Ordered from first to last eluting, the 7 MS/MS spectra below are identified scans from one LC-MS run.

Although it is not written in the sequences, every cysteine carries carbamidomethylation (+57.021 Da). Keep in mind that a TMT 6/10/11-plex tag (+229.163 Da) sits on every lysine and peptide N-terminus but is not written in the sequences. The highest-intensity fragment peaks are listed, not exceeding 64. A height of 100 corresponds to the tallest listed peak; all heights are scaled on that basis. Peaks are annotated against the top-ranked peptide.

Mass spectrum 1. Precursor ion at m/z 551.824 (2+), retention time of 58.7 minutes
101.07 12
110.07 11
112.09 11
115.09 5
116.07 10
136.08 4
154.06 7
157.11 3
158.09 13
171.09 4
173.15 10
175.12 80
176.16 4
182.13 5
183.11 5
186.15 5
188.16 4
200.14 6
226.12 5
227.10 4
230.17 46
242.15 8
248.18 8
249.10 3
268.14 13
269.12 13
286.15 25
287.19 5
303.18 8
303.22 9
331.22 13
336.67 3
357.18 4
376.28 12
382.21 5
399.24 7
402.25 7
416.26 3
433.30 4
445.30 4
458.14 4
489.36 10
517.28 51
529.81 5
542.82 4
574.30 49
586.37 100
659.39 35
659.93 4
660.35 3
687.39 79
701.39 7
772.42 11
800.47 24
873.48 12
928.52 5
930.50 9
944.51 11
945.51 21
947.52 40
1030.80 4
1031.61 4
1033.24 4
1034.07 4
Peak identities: [(175.12, "y1"), (303.18, "y2"), (416.26, "y3"), (586.37, "y5"), (701.39, "y6"), (331.22, "b1"), (402.25, "b2"), (517.28, "b3"), (574.30, "b4"), (687.39, "b5"), (800.47, "b6"), (928.52, "b7"), (157.11, "y1-H2O"), (158.09, "y1-NH3"), (286.15, "y2-NH3"), (399.24, "y3-NH3"), (303.22, "a1"), (659.39, "a5"), (542.82, "parent-H2O^2"), (242.15, "internal-IQ"), (357.18, "internal-ADGL"), (101.07, "immonium Q"), (112.09, "immonium R-NH3"), (230.17, "tag ion")]
Top hit: TADGLIQR
P(correct): 99%
Backbone bonds with an ion: 7 of 7 | Protein match: Neutral alpha-glucosidase AB (Ganab, Q8BHN3) | Cleavage: one end was not made by the enzyme

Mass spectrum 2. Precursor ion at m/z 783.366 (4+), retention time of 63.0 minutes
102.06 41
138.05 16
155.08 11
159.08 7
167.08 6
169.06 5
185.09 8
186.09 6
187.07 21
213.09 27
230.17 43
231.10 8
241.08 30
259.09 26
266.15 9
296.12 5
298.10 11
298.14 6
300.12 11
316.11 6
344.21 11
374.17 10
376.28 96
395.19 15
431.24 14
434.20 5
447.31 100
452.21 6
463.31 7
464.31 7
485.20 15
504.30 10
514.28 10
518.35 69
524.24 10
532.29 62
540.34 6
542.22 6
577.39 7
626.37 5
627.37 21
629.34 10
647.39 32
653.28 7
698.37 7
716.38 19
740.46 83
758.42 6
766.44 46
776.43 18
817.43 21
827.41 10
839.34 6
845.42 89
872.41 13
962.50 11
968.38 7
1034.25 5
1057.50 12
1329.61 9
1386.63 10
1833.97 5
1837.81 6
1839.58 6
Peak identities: [(376.28, "y1"), (447.31, "y2"), (518.35, "y3"), (647.39, "y4"), (776.43, "y5"), (962.50, "y7"), (872.41, "y14^2"), (344.21, "b1"), (431.24, "b2"), (532.29, "b3"), (629.34, "b4"), (716.38, "b5"), (845.42, "b6"), (1057.50, "b8"), (1329.61, "b11"), (1386.63, "b12"), (758.42, "y5-H2O"), (514.28, "b3-H2O"), (698.37, "b5-H2O"), (827.41, "b6-H2O"), (504.30, "a3"), (817.43, "a6"), (155.08, "internal-GP"), (159.08, "internal-EG-CO"), (167.08, "internal-PS-H2O"), (169.06, "internal-EG-H2O"), (185.09, "internal-PS"), (186.09, "internal-GQ"), (187.07, "internal-EG"), (213.09, "internal-PD"), (231.10, "internal-EE-CO"), (241.08, "internal-EE-H2O"), (259.09, "internal-EE"), (266.15, "internal-PPA"), (298.10, "internal-EEG-H2O"), (298.14, "internal-PAE"), (300.12, "internal-PDS"), (316.11, "internal-EEG"), (395.19, "internal-PPAE"), (485.20, "internal-PDSGQ"), (524.24, "internal-PPAEE"), (542.22, "internal-PDSGQG"), (653.28, "internal-PPAEEE"), (102.06, "immonium E"), (230.17, "tag ion")]
Top hit: NSTPSEPDSGQGPPAEEEEGEEEAAK as its M+1 isotope
P(correct): 99%
Backbone bonds with an ion: 15 of 25 | Protein match: Hepatoma-derived growth factor (Hdgf, P51859)

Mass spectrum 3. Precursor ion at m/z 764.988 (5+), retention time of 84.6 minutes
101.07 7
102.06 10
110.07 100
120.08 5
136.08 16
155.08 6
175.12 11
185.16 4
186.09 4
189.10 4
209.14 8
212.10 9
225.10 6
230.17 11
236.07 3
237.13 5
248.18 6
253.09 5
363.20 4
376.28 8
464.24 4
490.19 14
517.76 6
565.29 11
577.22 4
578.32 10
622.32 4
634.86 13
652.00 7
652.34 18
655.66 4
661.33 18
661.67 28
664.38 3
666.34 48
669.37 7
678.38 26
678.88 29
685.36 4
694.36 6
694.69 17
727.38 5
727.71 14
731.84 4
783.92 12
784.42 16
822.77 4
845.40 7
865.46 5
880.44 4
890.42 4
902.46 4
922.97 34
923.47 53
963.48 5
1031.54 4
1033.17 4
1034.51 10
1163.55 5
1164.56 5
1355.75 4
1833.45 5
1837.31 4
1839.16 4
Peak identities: [(175.12, "y1"), (363.20, "y3"), (464.24, "y4"), (565.29, "y5"), (666.34, "y6"), (880.44, "y8"), (1163.55, "y33^3"), (578.32, "b9^2"), (634.86, "b10^2"), (1355.75, "b11"), (678.38, "b11^2"), (783.92, "b13^2"), (865.46, "b14^2"), (922.97, "b15^2"), (661.33, "b16^3"), (694.36, "b17^3"), (727.38, "b18^3"), (963.48, "y9-CH4SO"), (1034.51, "y10-CH4SO"), (669.37, "b11-H2O^2"), (186.09, "internal-GQ"), (209.14, "internal-HV-CO"), (212.10, "internal-PN"), (225.10, "internal-DH-CO"), (237.13, "internal-HV"), (253.09, "internal-DH"), (490.19, "internal-PNYD"), (101.07, "immonium Q"), (102.06, "immonium E"), (110.07, "immonium H"), (136.08, "immonium Y"), (230.17, "tag ion"), (661.67, "b16^3 13C"), (678.88, "b11^2 13C"), (694.69, "b17^3 13C"), (727.71, "b18^3 13C"), (784.42, "b13^2 13C"), (923.47, "b15^2 13C")]
Top hit: TERPVNSAALSPNYDHVVLGGGQEAM(ox)DVTTTSTR as its M+2 isotope
P(correct): 90%
Backbone bonds with an ion: 16 of 33 | Protein match: Eukaryotic translation initiation factor 3 subunit I (Eif3i, Q9QZD9)

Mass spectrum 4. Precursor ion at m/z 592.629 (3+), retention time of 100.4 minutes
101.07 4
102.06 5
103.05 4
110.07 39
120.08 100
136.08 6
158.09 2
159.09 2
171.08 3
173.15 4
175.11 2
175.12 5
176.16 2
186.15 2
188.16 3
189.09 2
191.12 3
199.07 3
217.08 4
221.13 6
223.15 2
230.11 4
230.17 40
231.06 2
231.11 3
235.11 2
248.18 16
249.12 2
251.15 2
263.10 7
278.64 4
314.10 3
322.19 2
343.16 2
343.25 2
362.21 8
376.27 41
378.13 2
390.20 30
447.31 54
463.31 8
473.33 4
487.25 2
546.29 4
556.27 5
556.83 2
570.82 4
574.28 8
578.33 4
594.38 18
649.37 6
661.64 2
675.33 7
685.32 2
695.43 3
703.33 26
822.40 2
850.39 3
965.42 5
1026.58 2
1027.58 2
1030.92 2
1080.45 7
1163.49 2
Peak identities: [(376.27, "y1"), (447.31, "y2"), (594.38, "y3"), (695.43, "y4"), (390.20, "b1"), (487.25, "b2"), (574.28, "b3"), (703.33, "b4"), (850.39, "b5"), (965.42, "b6"), (1080.45, "b7"), (556.27, "b3-H2O"), (685.32, "b4-H2O"), (1163.49, "b8-H2O"), (362.21, "a1"), (546.29, "a3"), (675.33, "a4"), (822.40, "a5"), (189.09, "internal-SE-CO"), (199.07, "internal-SE-H2O"), (217.08, "internal-SE"), (221.13, "internal-TF-CO"), (231.06, "internal-DD"), (231.11, "internal-TF-H2O"), (235.11, "internal-FD-CO"), (249.12, "internal-TF"), (263.10, "internal-FD"), (378.13, "internal-FDD"), (102.06, "immonium E"), (120.08, "immonium F"), (230.17, "tag ion")]
Top hit: CPSEFDDTFAK as its M+1 isotope
P(correct): 99%
Backbone bonds with an ion: 10 of 10 | Protein match: TBC1 domain family member 1 (Tbc1d1, Q60949)

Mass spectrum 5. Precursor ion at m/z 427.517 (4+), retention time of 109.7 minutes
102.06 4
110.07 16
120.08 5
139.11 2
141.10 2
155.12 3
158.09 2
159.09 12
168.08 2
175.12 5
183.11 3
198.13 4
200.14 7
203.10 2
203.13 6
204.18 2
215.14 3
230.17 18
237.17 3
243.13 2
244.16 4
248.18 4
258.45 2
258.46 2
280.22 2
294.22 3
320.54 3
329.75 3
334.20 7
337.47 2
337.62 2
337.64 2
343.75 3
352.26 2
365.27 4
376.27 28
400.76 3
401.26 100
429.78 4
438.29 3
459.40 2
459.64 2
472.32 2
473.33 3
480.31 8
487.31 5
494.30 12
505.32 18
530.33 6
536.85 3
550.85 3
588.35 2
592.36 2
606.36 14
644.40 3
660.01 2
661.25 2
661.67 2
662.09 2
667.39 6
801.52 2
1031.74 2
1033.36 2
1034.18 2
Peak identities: [(376.27, "y1"), (505.32, "y2"), (606.36, "y3"), (294.22, "b1^2"), (343.75, "b2^2"), (801.52, "b3"), (401.26, "b3^2"), (494.30, "b4^2"), (550.85, "b5^2"), (487.31, "y2-H2O"), (244.16, "y2-H2O^2"), (588.35, "y3-H2O"), (592.36, "b6-H2O^2"), (215.14, "internal-LT"), (102.06, "immonium E"), (159.09, "immonium W"), (230.17, "tag ion")]
Top hit: KVDWLTEK as its M+1 isotope
P(correct): 99%
Backbone bonds with an ion: 7 of 7

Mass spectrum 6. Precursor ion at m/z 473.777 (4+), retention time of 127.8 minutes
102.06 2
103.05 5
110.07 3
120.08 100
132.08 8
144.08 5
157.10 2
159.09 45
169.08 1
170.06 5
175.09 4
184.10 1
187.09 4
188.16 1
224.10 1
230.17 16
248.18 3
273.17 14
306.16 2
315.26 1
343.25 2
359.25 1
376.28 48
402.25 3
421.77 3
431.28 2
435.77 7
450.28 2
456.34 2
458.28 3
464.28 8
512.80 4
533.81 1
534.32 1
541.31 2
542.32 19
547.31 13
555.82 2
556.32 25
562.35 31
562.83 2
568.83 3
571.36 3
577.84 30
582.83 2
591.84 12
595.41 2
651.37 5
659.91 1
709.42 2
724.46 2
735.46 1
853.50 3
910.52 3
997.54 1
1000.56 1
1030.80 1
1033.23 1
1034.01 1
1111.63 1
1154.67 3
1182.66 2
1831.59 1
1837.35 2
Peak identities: [(376.28, "y1"), (562.35, "y2"), (709.42, "y3"), (343.25, "b1"), (456.34, "b2"), (435.77, "b5^2"), (464.28, "b6^2"), (512.80, "b7^2"), (1111.63, "b8"), (556.32, "b8^2"), (1182.66, "b9"), (591.84, "b9^2"), (359.25, "y1-NH3"), (273.17, "y2-NH3^2"), (595.41, "b3-NH3"), (724.46, "b4-NH3"), (853.50, "b5-NH3"), (910.52, "b6-NH3"), (547.31, "b8-H2O^2"), (582.83, "b9-H2O^2"), (315.26, "a1"), (1154.67, "a9"), (102.06, "immonium E"), (120.08, "immonium F"), (159.09, "immonium W"), (230.17, "tag ion")]
Top hit: ILREEGPSAFWK as its M+1 isotope
P(correct): 99%
Backbone bonds with an ion: 9 of 11 | Protein match: Electrogenic aspartate/glutamate antiporter SLC25A12, mitochondrial (Slc25a12, Q8BH59)

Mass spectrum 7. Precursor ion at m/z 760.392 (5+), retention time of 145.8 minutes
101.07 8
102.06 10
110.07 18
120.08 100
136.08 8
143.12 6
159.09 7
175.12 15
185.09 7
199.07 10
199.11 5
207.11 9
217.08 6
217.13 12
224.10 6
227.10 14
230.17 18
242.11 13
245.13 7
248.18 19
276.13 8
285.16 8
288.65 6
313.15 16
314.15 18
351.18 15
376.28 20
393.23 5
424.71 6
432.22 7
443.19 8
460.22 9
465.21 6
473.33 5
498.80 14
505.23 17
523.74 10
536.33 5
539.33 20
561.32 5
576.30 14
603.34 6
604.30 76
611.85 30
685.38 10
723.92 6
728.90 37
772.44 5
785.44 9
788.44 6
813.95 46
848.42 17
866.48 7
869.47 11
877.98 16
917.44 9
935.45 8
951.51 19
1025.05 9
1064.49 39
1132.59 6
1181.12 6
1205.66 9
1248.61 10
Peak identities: [(175.12, "y1"), (539.33, "y5"), (498.80, "y9^2"), (611.85, "y11^2"), (685.38, "y12^2"), (728.90, "y13^2"), (785.44, "y14^2"), (813.95, "y15^2"), (877.98, "y16^2"), (951.51, "y17^2"), (1025.05, "y18^2"), (1132.59, "y21^2"), (1181.12, "y22^2"), (505.23, "b2"), (604.30, "b3"), (848.42, "b5"), (935.45, "b6"), (1064.49, "b7"), (1248.61, "b9"), (866.48, "y8-NH3"), (1205.66, "y11-NH3"), (603.34, "y11-NH3^2"), (869.47, "y16-NH3^2"), (917.44, "b6-H2O"), (576.30, "a3"), (185.09, "internal-PS"), (199.07, "internal-SE-H2O"), (199.11, "internal-TP"), (217.08, "internal-SE"), (217.13, "internal-PF-CO"), (224.10, "internal-PSG-H2O"), (227.10, "internal-PE"), (242.11, "internal-PSG"), (245.13, "internal-PF"), (276.13, "internal-FQ"), (313.15, "internal-PSGA"), (460.22, "internal-PSGAF"), (101.07, "immonium Q"), (102.06, "immonium E"), (120.08, "immonium F"), (230.17, "tag ion")]
Top hit: DCVPFSELASTPSGAFFQGISFPEISTRPPLGR as its M+1 isotope
P(correct): 99%
Backbone bonds with an ion: 19 of 32 | Protein match: Lamina-associated polypeptide 2, isoforms alpha/zeta (Tmpo, Q61033)

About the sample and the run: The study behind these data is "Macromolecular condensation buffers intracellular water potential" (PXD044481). Taxonomy: Mus musculus. Sample conditions: material: primary lung fibroblasts; tmt channels: control, hypoosmotic, hyperosmotic, low temperature, high temperature (duplicates) mixed in one run. Cleavage enzyme: trypsin. Acquisition details: instrument Q Exactive, fragmentation HCD.